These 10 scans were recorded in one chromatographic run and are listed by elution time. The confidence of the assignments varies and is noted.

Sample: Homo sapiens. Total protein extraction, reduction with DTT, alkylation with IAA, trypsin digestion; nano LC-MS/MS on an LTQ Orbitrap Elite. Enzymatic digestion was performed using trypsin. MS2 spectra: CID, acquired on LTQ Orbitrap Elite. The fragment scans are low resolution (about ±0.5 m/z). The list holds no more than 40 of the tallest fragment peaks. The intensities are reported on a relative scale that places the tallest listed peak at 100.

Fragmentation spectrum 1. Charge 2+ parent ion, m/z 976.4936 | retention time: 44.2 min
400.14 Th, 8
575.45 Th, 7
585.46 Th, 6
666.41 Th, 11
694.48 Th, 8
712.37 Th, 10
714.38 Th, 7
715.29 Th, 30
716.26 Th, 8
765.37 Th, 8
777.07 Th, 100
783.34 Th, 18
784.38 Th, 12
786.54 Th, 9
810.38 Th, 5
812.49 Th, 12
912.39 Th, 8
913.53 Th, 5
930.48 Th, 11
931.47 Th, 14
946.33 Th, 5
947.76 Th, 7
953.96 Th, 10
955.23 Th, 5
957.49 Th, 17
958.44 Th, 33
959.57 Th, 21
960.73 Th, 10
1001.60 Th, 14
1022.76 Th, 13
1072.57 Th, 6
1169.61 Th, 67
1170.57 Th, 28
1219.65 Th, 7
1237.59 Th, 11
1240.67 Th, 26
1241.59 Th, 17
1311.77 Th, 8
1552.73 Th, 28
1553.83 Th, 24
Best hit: AVSAAPGSAAPAAGSAPAAAEEK (0.90)
Monoisotopic mass: 1950.9647 Da | From protein: Large ribosomal subunit protein P2 (RPLP2, P05387) | Location: 72-94 | Measured neutral mass: 1950.973 Da | Termini: one end was not made by the enzyme | Residues the ladder does not order: A1-A4, P6-S8, G14-S15, P17-K23
Fragment assignments:
b5 400.14
y13++ 585.46
b9-H2O 694.48
b9 712.37
y7 715.29
y7 isotope 716.26
b10-H2O 765.37
y18++ 777.07
b10 783.34
y8 786.54
y19++ 812.49
y10-H2O 912.39
y10 930.48
y11 1001.60
b13 1022.76
y12 1072.57
y13 1169.61
y13 isotope 1170.57
b16-H2O 1219.65
b16 1237.59
y14 1240.67
y14 isotope 1241.59
y15 1311.77
y18 1552.73
y18 isotope 1553.83

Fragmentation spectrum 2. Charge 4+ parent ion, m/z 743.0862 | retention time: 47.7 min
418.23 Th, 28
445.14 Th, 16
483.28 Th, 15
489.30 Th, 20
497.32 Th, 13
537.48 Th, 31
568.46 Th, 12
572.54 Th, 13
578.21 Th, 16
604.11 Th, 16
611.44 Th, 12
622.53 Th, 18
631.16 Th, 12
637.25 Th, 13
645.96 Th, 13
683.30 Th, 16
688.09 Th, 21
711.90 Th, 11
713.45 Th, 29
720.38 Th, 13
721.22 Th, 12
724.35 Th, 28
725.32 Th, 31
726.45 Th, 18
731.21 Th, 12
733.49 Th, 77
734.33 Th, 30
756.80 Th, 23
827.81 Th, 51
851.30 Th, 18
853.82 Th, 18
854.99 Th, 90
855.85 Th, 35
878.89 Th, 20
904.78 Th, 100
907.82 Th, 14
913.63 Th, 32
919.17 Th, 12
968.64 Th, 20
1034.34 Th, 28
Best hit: FPDREENAVHSTEPVVQEN[Deamidated]GDEAGEGR (0.85)
Monoisotopic mass: 2968.3071 Da | From protein: Vigilin (HDLBP, Q00341) | Location: 909-935 | Measured neutral mass: 2968.316 Da | Residues the ladder does not order: F1-E13, E18-G20, D21-E22, G24-E25, G26-R27
Fragment assignments:
y4 418.23
y5 489.30
b14+++ 537.48
y7 733.49
y7 isotope 734.33
b13++ 756.80
b22+++ 827.81
b15++ 854.99
b16++ 904.78
b25+++ 913.63
b17++ 968.64
y10 1034.34

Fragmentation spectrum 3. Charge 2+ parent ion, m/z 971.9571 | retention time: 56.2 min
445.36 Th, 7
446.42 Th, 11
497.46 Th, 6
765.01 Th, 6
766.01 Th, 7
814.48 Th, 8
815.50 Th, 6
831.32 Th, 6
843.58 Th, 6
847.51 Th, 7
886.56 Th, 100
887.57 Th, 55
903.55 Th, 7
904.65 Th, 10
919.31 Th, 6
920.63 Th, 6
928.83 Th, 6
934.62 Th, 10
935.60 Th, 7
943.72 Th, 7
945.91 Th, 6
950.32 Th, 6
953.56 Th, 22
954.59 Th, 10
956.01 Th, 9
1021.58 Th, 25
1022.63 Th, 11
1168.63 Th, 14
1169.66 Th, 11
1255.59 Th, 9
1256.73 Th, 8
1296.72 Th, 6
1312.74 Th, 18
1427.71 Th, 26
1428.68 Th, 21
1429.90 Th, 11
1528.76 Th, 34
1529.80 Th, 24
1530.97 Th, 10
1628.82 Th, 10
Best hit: GSGIVTN[Deamidated]GSFSSSNAEGLEK as its M+1 isotope (0.90)
Monoisotopic mass: 1940.8963 Da | From protein: Rho GTPase-activating protein 24 (ARHGAP24, Q8N264) | Location: 429-448 | Measured neutral mass: 1941.900 Da (M+1 peak) | Residues the ladder does not order: G1-I4, S13-N14, A15-E16, G17-K20
Fragment assignments:
y4 446.42
b6-H2O 497.46
y15++ 765.01
y16++ 814.48
y8 847.51
b10-H2O 903.55
y9 934.62
y9 isotope 935.60
y10 1021.58
y10 isotope 1022.63
y11 1168.63
y11 isotope 1169.66
y12 1255.59
y12 isotope 1256.73
b14 1296.72
y13 1312.74
y14 1427.71
y14 isotope 1428.68
y15 1528.76
y15 isotope 1529.80

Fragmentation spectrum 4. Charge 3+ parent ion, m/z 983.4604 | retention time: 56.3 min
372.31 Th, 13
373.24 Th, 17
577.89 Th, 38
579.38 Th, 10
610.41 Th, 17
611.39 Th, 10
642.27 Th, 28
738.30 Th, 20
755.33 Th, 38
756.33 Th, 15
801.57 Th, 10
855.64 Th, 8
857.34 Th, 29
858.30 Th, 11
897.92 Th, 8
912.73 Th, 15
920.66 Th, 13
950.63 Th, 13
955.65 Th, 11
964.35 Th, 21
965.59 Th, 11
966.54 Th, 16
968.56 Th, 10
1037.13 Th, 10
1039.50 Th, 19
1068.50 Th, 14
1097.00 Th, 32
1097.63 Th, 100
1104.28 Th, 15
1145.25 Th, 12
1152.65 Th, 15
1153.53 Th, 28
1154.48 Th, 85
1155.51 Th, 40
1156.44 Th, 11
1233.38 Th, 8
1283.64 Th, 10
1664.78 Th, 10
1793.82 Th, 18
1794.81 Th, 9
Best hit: QEQAGQLPTGGGPSQEVEPAEGPEEAAAGR as its M+1 isotope (0.55)
Measured neutral mass: 2947.359 Da (M+1 peak)
Fragment assignments:
y12++ 577.89
b6 642.27
b7-NH3 738.30
b7 755.33
y9 857.34
y9 isotope 858.30
y18++ 912.73
b21-H2O++ 1037.13
y23++ 1097.00
y24++ 1153.53
y12 1154.48
y12 isotope 1155.51
y13 1283.64
b17 1664.78
b18 1793.82
b18 isotope 1794.81

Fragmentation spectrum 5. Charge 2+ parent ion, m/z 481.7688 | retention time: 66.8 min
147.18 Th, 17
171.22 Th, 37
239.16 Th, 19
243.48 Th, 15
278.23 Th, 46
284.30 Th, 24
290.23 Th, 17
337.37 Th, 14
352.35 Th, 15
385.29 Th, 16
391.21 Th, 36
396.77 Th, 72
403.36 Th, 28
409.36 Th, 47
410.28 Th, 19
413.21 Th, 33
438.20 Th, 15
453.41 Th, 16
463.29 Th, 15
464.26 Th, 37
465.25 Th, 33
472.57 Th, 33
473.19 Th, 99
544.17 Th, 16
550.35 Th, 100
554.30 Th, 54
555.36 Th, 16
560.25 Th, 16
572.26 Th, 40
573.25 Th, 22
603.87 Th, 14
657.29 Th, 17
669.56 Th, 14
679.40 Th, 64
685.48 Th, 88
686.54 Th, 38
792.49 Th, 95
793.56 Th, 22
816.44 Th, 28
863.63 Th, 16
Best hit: VALEFLDR (0.99)
Monoisotopic mass: 961.5233 Da | Measured neutral mass: 961.523 Da | Termini: one end was not made by the enzyme | Residues the ladder does not order: D7-R8
Fragment assignments:
b2 171.22
b3 284.30
y2 290.23
y3-H2O or a4 385.29
y6++ 396.77
y3 403.36
b4 413.21
prec-H2O++ 473.19
y4 550.35
b5 560.25
y5 679.40
y6 792.49
y6 isotope 793.56
y7 863.63

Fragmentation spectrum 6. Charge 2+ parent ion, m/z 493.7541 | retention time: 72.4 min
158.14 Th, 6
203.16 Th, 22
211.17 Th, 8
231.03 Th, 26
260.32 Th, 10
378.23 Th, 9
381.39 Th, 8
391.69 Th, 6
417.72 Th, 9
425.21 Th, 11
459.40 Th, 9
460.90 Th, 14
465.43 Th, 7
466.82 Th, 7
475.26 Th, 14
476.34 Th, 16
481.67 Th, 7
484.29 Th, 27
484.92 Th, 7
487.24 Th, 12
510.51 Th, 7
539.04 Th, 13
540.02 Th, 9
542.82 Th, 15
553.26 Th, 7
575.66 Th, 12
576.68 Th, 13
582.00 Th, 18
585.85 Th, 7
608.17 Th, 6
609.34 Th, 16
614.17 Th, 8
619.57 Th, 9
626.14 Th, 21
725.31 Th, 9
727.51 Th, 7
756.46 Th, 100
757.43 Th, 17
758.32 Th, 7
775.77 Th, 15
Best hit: MVFFSDLK (0.40)
Measured neutral mass: 985.494 Da
Fragment assignments:
a2 203.16
b2 231.03
y2 260.32
b3 378.23
prec-H2O++ 484.92
y5 609.34
b6 727.51
y6 756.46
y6 isotope 757.43

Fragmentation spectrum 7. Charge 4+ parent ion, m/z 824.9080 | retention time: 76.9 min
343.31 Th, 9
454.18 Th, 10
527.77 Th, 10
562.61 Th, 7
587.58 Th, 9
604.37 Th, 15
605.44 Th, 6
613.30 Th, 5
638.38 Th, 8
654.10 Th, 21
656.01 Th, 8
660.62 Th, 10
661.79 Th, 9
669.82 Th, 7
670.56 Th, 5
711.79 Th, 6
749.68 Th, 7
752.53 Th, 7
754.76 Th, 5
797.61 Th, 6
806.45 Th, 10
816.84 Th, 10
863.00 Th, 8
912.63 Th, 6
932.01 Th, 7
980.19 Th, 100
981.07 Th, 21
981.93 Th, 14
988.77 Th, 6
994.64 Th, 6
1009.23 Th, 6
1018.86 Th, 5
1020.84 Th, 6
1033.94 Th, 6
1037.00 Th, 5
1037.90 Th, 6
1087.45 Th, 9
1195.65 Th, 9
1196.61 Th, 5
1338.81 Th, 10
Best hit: FPVPHN[Deamidated]GSSEATLPAQMSTLHVSPPPSADPAR (0.55)
Measured neutral mass: 3295.603 Da
Fragment assignments:
y3 343.31
b12-H2O++ 604.37
b12++ 613.30
y19+++ 654.10
b13++ 669.82
y19++ 980.19
y10 994.64
b20++ 1033.94
y21++ 1087.45
b23++ 1195.65
b13 1338.81

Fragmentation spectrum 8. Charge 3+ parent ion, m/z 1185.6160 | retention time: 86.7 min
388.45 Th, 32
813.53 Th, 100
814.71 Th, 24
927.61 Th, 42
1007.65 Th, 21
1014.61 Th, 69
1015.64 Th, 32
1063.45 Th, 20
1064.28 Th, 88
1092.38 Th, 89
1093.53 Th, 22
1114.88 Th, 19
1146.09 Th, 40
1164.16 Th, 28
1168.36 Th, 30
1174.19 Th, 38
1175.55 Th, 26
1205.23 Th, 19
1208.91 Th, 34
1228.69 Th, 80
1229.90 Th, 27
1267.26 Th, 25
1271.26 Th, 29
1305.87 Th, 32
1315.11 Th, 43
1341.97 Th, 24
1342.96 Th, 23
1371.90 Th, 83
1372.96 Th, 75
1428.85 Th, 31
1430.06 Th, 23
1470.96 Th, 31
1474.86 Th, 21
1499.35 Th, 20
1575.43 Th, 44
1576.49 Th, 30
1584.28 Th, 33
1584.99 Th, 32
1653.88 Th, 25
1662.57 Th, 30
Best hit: LITKPQNLNDAYGPPSN[Deamidated]FLEIDVSNPQTVGVGR (0.65)
Measured neutral mass: 3553.826 Da
Fragment assignments:
y4 388.45
y8 813.53
y8 isotope 814.71
y9 927.61
y10 1014.61
y20++ 1064.28
y21++ 1092.38
b21++ 1164.16
y22++ 1174.19
b11 1208.91
y12 1228.69
y24++ 1267.26
b23++ 1271.26
b24-H2O++ 1305.87
b24++ 1315.11
y13 1341.97
y13 isotope 1342.96
b12 or b25++ 1371.90
b13 1428.85
y14 1470.96
b29-H2O++ 1575.43
b29++ or y15 1584.28
b31++ 1662.57

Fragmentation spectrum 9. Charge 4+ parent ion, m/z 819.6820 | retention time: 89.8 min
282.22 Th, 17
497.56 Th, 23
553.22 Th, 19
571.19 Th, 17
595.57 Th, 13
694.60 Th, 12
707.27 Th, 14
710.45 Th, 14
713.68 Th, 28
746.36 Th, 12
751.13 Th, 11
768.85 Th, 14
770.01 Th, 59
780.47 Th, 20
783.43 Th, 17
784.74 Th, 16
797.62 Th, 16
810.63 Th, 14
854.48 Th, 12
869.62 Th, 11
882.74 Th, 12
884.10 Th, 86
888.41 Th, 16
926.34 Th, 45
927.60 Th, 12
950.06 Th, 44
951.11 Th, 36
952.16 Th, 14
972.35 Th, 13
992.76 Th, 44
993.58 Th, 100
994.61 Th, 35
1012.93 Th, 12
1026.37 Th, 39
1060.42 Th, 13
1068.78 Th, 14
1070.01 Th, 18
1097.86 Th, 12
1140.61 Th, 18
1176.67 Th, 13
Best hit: LSVEAQAQVTLN[Deamidated]GVSKPEAVLFPVSDWHPR (0.70) or LSVEAQAQ[Deamidated]VTLNGVSKPEAVLFPVSDWHPR (0.05) or LSVEAQ[Deamidated]AQVTLNGVSKPEAVLFPVSDWHPR (0.05)
From protein: Integrin alpha-5 (ITGA5, P08648) | Location: 784-813 | Measured neutral mass: 3274.699 Da
Fragment assignments (best match):
b3-H2O 282.22
y8++ 497.56
y9++ or b11++ 571.19
y4 595.57
y5 710.45
y6-NH3 780.47
y6 797.62
y25+++ or b9 926.34
y26+++ 950.06
y8 993.58
y8 isotope 994.61
y19++ or b21++ 1068.78
y9 or b11 1140.61

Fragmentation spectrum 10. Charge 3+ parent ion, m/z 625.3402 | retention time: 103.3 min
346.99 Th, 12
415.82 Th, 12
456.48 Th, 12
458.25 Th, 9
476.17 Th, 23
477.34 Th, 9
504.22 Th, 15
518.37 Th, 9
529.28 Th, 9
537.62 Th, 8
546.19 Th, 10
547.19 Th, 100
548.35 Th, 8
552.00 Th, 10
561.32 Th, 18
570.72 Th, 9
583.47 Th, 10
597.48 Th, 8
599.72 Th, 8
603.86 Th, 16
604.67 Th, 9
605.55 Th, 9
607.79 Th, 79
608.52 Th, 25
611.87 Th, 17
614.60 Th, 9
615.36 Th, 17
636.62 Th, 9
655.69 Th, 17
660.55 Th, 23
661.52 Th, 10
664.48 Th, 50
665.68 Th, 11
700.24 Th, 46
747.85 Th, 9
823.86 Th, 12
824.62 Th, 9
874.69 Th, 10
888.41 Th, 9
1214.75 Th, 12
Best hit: FSPLTTNLINLLAEN[Deamidated]GR (0.40)
Measured neutral mass: 1872.999 Da
Fragment assignments:
y3 346.99
y4-H2O 458.25
y4 476.17
y4 isotope 477.34
y5-H2O or b5-NH3 529.28
b5 546.19
y5 547.19
y5 isotope 548.35
b11-NH3++ 599.72
b11++ 607.79
y11++ 614.60
b12++ 664.48
b13++ 700.24
b11 1214.75